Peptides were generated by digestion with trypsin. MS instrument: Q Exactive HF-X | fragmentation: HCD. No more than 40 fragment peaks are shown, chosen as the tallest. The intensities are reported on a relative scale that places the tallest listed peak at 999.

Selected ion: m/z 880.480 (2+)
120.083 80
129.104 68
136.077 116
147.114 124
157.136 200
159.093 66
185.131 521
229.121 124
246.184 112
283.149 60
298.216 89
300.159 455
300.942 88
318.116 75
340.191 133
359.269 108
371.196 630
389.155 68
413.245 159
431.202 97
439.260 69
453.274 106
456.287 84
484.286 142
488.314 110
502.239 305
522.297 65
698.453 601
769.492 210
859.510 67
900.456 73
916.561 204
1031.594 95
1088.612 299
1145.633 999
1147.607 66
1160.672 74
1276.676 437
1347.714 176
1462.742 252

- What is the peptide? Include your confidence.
  IAIDAMGGDFAPLEIVK, confident

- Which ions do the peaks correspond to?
  120.083 is imm. F, 129.104 is y1-18, 147.114 is y1, 157.136 is a2, 185.131 is b2, 229.121 is internal-ID, 246.184 is y2, 298.216 is b3, 300.159 is internal-AID, 318.116 is internal-DAM, 340.191 is internal-PLE, 359.269 is y3, 371.196 is internal-AIDA, 413.245 is b4, 431.202 is internal-IDAM, 453.274 is internal-PLEI, 456.287 is a5, 484.286 is b5, 488.314 is y4, 698.453 is y6, 769.492 is y7, 916.561 is y8, 1031.594 is y9, 1088.612 is y10, 1145.633 is y11, 1276.676 is y12, 1347.714 is y13, 1462.742 is y14

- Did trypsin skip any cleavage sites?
  Count: 0.

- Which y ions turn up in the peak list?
  y1, y2, y3, y4, y6, y7, y8, y9, y10, y11, y12, y13 and y14.

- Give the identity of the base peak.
  The signal at m/z 1145.633 is annotated y11: the last 11 residues (GGDFAPLEIVK), charge 1+.

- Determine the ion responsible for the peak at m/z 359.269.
  m/z 359.269, ion y3, the last 3 residues (IVK), charge 1+.